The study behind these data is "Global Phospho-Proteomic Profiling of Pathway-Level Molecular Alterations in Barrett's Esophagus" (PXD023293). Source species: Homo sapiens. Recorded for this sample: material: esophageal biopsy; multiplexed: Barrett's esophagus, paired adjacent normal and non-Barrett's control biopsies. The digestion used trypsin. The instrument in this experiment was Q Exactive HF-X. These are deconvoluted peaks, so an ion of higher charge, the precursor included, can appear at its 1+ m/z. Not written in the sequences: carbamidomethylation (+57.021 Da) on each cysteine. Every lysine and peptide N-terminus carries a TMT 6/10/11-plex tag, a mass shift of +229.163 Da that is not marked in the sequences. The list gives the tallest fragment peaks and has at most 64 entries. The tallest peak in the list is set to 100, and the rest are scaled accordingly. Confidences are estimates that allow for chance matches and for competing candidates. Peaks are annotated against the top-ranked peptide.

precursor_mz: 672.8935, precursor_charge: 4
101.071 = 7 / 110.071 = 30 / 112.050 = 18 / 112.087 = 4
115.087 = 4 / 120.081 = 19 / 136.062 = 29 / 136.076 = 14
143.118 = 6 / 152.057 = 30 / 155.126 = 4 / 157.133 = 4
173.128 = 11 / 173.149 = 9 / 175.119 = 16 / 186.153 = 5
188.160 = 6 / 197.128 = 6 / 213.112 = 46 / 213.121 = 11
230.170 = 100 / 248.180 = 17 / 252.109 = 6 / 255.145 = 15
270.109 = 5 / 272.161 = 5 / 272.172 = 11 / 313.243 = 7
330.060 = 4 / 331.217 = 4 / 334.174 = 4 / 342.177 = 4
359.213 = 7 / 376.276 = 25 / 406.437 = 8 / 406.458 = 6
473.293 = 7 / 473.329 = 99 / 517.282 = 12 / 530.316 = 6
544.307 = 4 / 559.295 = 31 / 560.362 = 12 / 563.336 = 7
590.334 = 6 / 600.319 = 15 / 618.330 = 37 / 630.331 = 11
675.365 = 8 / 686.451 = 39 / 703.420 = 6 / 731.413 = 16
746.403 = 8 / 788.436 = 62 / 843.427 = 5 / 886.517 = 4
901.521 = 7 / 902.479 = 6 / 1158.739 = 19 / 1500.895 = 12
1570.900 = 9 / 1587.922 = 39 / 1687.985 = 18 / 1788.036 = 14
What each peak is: 175.119: y1 +R; 272.172: y2 +P; 686.451: y4 +GK; 1158.739: y6 +KD; 1500.895: y10; 1587.922: y11 +S; 1788.036: y13 +TV; 359.213: b1 +E; 517.282: b3 +GT; 618.330: b4 +T; 731.413: b5 +L; 788.436: b6 +G; 901.521: b7 +L; 255.145: y2-NH3; 1570.900: y11-NH3; 600.319: b4-H2O; 331.217: a1; 590.334: a4; 703.420: a5; 272.161: int. TLG; 530.316: int. KDG; 112.087: R-NH3 immonium; 230.170: tag ion
Ranked matches:
1. EGTTLGLTVSGGIDKDGKPR (prob. 99%)
Modified residues: only the fixed ones
Chemical formula: C108[13C]12H205N28[15N]3O37
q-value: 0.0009
Neutral mass: 2687.545 Da